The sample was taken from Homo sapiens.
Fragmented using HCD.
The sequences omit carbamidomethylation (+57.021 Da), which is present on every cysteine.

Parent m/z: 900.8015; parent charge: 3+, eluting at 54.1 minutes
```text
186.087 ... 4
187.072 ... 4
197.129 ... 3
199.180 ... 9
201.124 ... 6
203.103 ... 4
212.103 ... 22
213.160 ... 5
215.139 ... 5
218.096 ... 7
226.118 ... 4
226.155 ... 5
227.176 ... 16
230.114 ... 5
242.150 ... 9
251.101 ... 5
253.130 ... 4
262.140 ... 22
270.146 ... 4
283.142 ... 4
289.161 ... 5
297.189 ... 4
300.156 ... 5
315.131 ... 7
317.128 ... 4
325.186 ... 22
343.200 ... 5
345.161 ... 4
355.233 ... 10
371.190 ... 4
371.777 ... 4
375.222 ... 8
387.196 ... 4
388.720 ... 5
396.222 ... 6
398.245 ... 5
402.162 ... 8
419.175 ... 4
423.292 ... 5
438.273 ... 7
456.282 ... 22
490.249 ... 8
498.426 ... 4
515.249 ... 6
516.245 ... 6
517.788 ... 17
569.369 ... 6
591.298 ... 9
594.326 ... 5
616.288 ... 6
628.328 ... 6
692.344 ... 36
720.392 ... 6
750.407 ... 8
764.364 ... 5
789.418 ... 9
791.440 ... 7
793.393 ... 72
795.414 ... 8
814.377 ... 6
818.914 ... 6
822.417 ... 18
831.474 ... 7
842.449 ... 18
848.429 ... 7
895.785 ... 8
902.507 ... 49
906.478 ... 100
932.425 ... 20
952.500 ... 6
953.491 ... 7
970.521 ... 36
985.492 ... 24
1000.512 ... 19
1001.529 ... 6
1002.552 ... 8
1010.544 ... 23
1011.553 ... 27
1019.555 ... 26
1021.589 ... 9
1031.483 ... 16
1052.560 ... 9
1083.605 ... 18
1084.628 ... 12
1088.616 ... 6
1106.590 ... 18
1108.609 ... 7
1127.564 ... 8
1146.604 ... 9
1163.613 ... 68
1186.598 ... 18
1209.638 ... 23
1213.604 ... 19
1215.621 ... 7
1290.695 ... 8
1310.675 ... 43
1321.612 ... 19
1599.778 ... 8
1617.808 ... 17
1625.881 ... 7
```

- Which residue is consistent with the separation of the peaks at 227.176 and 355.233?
  The distance between the peaks is 128.057, which fits the residue mass of glutamine (Q), 128.059.

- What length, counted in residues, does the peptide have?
  25 residues.

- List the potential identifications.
  ILQTLSGEQIGSYFGSILTTTDIDK
Reliability: firm, 99%

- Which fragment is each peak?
  187.072 [internal GE], 197.129 [internal TL-H2O], 199.180 [a2], 201.124 [internal LS], 203.103 [internal TT], 212.103 [internal QT-H2O], 215.139 [internal TL], 227.176 [b2], 230.114 [internal QT], 242.150 [internal LQ], 251.101 [internal SY], 262.140 [y2], 315.131 [internal GEQ], 325.186 [internal LQT-H2O], 343.200 [internal LQT], 355.233 [b3], 371.190 [internal EQI], 375.222 [y3], 402.162 [internal SGEQ], 419.175 [internal TTTD], 438.273 [b4-H2O], 456.282 [b4], 490.249 [y4], 569.369 [b5], 591.298 [y5], 692.344 [y6], 793.393 [y7], 842.449 [b8], 906.478 [y8], 952.500 [b9-H2O], 953.491 [b9-NH3], 970.521 [b9], 985.492 [y18-H2O 2+], 1019.555 [y9], 1083.605 [b10], 1106.590 [y10], 1146.604 [y11-NH3], 1163.613 [y11], 1209.638 [b12-H2O], 1310.675 [y12], 1599.778 [y15-H2O], 1617.808 [y15]

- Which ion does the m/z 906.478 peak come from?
  The peak at m/z 906.478 is y8: the last 8 residues (LTTTDIDK), charge 1+.